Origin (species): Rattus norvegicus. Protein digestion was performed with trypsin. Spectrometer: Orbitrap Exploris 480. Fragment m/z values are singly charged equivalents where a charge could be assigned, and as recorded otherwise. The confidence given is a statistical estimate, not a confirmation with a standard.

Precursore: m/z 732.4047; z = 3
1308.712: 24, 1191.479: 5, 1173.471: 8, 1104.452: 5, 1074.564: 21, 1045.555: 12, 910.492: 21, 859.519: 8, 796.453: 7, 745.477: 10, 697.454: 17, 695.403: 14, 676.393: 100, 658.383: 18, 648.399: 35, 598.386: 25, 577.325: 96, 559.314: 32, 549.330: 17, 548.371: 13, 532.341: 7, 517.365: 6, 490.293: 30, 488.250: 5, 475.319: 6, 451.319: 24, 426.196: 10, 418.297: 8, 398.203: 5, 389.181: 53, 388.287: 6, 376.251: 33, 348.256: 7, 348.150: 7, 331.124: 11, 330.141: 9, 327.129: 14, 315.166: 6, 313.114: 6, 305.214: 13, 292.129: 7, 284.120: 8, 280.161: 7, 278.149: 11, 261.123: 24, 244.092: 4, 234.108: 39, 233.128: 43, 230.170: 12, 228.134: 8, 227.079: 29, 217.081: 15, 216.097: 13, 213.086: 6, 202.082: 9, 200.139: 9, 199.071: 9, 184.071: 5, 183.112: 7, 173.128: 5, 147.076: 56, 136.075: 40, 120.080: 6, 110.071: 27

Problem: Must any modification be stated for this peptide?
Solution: Yes. The peptide carries the following: a TMTpro tag on the N-terminus and a TMTpro tag on K14.

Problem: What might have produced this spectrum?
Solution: [+304.2071]-AVGYTNYPDNVVFK[+304.2071]
Assignment confidence: confident
Next best: none

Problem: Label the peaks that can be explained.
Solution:
immonium Y: 136.08
b1: 376.25
y2: 598.39
y1: 451.32
b6: 910.49
y3: 697.45
b4: 695.40
tag ion: 305.21
b3: 532.34
b5: 796.45
a1: 348.26
immonium F: 120.08
b2: 475.32

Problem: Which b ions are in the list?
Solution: b1, b2, b3, b4, b5 and b6.

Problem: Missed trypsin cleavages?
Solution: None.